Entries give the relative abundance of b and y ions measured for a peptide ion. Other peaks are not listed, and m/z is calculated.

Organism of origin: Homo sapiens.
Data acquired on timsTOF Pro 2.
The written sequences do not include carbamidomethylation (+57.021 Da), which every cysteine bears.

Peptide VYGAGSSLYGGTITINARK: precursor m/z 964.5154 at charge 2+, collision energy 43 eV
374.251,0.11 y3
488.294,0.63 y4
535.251,0.61 b6
601.378,0.61 y5
702.426,0.89 y6
735.367,0.64 b8
955.452,0.74 b10
973.579,0.47 y9
1012.473,0.36 b11
1030.600,0.39 y10
1193.664,0.41 y11
1306.748,0.62 y12
1393.780,1.00 y13

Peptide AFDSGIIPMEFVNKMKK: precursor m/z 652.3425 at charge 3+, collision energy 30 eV
334.140,0.28 b3
534.343,0.24 y4
591.277,0.42 b6
626.333,0.60 y10²⁺
648.386,0.22 y5
682.875,0.46 y11²⁺
704.361,0.27 b7
739.417,0.46 y12²⁺
747.455,0.15 y6
767.928,0.37 y13²⁺
811.444,0.40 y14²⁺
868.957,1.00 y15²⁺
894.523,0.26 y7
942.492,0.28 y16²⁺
1023.566,0.40 y8
1154.606,0.18 y9
1251.659,0.22 y10
1364.743,0.26 y11

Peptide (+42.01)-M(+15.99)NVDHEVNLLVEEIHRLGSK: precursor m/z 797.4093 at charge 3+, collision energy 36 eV
291.166,0.32 y3
304.096,0.28 b2
403.165,0.32 b3
404.250,0.24 y4
442.184,0.51 b7²⁺
470.272,0.42 y8²⁺
499.206,0.51 b8²⁺
518.192,0.18 b4
534.793,0.41 y9²⁺
555.748,0.04 b9²⁺
560.352,0.58 y5
584.328,0.49 y10²⁺
612.290,0.41 b10²⁺
655.250,0.34 b5
661.824,0.49 b11²⁺
697.410,1.00 y6
697.412,0.60 y12²⁺
754.433,0.32 y13²⁺
784.293,0.13 b6
790.867,0.32 b13²⁺
803.967,0.29 y14²⁺
810.494,0.34 y7
868.489,0.31 y15²⁺
883.361,0.24 b7
915.938,0.30 b15²⁺
937.018,0.15 y16²⁺
939.537,0.53 y8
993.989,0.40 b16²⁺
994.532,0.67 y17²⁺
997.404,0.20 b8
1044.066,0.09 y18²⁺
1068.580,0.19 y9
1101.087,0.27 y19²⁺
1110.488,0.47 b9
1122.557,0.24 b19²⁺
1167.648,0.36 y10
1223.573,0.18 b10
1322.641,0.21 b11
1451.683,0.20 b12

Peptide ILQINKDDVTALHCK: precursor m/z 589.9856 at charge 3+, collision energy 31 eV
307.143,0.80 y2
355.234,0.82 b3
365.189,0.57 y6²⁺
414.723,0.71 y7²⁺
444.202,0.27 y3
470.759,0.56 b8²⁺
529.750,0.39 y9²⁺
557.286,0.26 y4
570.817,0.49 b10²⁺
593.798,0.52 y10²⁺
628.324,1.00 y5
650.819,0.95 y11²⁺
707.361,0.73 y12²⁺
729.371,0.32 y6
731.407,0.50 b13²⁺
771.391,0.73 y13²⁺
811.422,0.52 b14²⁺
827.933,0.38 y14²⁺
828.440,0.35 y7
940.510,0.62 b8
1039.578,0.37 b9
1058.494,0.28 y9
1300.631,0.40 y11

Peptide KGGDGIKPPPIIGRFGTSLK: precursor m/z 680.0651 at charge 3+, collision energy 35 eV
358.172,0.63 b4
377.216,0.70 b8²⁺
448.277,0.32 y4
474.269,0.49 b10²⁺
528.278,0.62 b6
530.811,1.00 b11²⁺
587.353,0.59 b12²⁺
594.859,0.58 y11²⁺
643.385,0.78 y12²⁺
656.373,0.59 b7
691.911,0.67 y13²⁺
693.914,0.47 b14²⁺
753.425,0.22 b8
755.959,0.33 y14²⁺
865.489,0.06 y8
889.999,0.77 b18²⁺
898.525,0.37 y17²⁺
946.541,0.88 b19²⁺
947.531,0.51 b10
955.547,0.49 y19²⁺
978.573,0.49 y9
1060.615,0.18 b11
1091.657,0.43 y10
1188.710,0.13 y11
1285.763,0.36 y12
1382.815,0.27 y13

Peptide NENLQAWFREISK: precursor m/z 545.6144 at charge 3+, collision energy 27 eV
358.136,0.30 b3
518.782,0.34 y8²⁺
582.812,0.41 y9²⁺
696.375,1.00 y11²⁺
760.896,0.11 y12²⁺
965.520,0.19 y7
1036.557,0.16 y8
1164.616,0.19 y9